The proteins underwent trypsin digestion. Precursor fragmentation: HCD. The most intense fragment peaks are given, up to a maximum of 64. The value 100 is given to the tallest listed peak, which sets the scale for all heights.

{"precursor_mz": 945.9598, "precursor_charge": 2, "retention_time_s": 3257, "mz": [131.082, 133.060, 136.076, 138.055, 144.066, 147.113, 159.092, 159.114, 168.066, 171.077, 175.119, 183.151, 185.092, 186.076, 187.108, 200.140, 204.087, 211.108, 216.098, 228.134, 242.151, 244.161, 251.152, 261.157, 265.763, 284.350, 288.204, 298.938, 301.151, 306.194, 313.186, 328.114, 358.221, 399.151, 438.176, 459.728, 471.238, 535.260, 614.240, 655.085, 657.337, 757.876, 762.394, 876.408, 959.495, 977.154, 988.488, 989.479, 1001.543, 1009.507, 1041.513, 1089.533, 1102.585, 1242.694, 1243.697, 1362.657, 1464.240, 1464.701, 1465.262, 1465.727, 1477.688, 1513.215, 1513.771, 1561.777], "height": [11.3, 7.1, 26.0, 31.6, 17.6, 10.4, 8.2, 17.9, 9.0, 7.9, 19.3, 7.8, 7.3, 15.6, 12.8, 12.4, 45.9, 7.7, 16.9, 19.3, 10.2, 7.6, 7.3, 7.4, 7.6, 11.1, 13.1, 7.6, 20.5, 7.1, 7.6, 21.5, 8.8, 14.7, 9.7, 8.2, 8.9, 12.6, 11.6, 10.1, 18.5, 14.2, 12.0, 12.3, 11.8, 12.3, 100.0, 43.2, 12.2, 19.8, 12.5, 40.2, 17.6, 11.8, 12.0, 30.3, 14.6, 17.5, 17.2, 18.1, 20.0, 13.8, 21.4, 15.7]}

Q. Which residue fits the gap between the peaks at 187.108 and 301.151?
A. Taking the difference yields 114.043, in agreement with asparagine (N), residue mass 114.043.

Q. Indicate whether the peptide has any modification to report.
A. No, none to report.

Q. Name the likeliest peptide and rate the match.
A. {"SVNLDSWTPEQVQTMR": "99%"}

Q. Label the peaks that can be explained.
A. 175.119 (y(1)) | 535.260 (y(4)) | 762.394 (y(6)) | 988.488 (y(8)) | 1089.533 (y(9)) | 1362.657 (y(11)) | 1477.688 (y(12)) | 187.108 (b(2)) | 301.151 (b(3)) | 159.114 (a(2)) | 159.092 (immonium W)

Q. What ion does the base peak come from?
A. For m/z 988.488, the assignment is y(8): the last 8 residues (PEQVQTMR), charge 1+.

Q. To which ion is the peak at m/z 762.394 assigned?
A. Ion: y(6). m/z: 762.394. Corresponds to the last 6 residues (QVQTMR), charge 1+.

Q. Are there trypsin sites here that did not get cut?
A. Count: 0.